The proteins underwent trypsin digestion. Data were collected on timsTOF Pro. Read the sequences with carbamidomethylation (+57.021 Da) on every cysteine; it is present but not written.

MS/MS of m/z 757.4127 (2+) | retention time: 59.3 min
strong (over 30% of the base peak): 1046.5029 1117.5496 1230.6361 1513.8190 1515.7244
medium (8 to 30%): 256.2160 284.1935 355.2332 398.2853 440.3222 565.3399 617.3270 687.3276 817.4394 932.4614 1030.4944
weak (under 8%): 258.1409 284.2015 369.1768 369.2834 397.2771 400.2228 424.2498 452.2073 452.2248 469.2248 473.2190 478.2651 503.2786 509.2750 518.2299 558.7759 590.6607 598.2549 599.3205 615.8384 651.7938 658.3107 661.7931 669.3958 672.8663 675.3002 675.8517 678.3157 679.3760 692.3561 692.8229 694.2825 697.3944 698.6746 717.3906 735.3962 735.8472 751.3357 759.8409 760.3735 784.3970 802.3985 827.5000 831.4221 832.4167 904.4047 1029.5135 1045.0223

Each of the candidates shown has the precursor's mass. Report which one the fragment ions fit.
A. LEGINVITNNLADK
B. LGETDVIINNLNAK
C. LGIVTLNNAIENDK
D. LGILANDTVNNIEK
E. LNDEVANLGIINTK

D.

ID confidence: almost certain, 99%
Labelled peaks: 503.2786 is y_4, 617.3270 is y_5, 817.4394 is y_7, 932.4614 is y_8, 1046.5029 is y_9, 1117.5496 is y_10, 1230.6361 is y_11, 284.1935 is b_3, 397.2771 is b_4, 697.3944 is b_7, 258.1409 is y_2-18, 599.3205 is y_5-18, 400.2228 is y_7-18^2+, 692.3561 is y_13-17^2+, 565.3399 is b_6-17, 679.3760 is b_7-18, 369.2834 is a_4, 1513.8190 is prec, 355.2332 is internal-GILA